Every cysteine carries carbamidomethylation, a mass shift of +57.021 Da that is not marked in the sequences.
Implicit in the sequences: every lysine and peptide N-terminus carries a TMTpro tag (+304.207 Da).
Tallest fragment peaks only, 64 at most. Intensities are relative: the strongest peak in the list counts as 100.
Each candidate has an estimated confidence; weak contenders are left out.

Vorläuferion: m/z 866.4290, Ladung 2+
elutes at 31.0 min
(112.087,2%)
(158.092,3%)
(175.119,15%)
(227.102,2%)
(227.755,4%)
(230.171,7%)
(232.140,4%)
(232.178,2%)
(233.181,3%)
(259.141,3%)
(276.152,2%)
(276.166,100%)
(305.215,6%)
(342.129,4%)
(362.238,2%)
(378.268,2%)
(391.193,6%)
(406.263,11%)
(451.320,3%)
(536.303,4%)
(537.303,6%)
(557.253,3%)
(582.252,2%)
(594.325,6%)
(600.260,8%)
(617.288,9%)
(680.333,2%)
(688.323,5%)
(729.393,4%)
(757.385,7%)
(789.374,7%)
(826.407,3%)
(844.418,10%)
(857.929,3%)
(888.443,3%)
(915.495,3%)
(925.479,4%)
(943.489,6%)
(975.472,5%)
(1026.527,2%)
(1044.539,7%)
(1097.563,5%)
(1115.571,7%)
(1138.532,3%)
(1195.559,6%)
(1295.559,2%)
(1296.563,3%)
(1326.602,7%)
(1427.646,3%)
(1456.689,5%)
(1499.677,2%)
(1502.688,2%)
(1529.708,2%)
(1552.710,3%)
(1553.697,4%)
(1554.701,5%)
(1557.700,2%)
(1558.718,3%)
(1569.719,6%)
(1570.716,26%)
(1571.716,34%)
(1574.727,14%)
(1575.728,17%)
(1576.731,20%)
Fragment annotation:
y1	175.119
y2	276.166
y3	391.193
y5	617.288
y6	688.323
y7	789.374
y8	888.443
y9	975.472
y10	1138.532
y11	1195.559
y12	1326.602
b1	406.263
b2	537.303
b3	594.325
b4	757.385
b5	844.418
b6	943.489
b7	1044.539
b8	1115.571
b11	1456.689
y1-NH3	158.092
y2-NH3	259.141
y5-NH3	600.260
b5-H2O	826.407
b6-H2O	925.479
b7-H2O	1026.527
b8-H2O	1097.563
a1	378.268
a4	729.393
a6	915.495
PE internal	227.102
PED internal	342.129
immonium R-NH3	112.087
intact tag	305.215
ID: TMGYSVTAPEDTR
Certainty: 0.99
Also possible: none in contention
Mods: only the fixed ones
Protein's organism: Homo sapiens
Precursor neutral mass: 1730.843 Da
Residues whose order the peaks leave open: P9-E10

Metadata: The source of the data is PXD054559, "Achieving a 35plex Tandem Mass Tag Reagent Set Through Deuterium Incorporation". The sample material stems from Homo sapiens. Recorded for this sample: material: cells. The protease used was trypsin. Peptide fragmentation: HCD.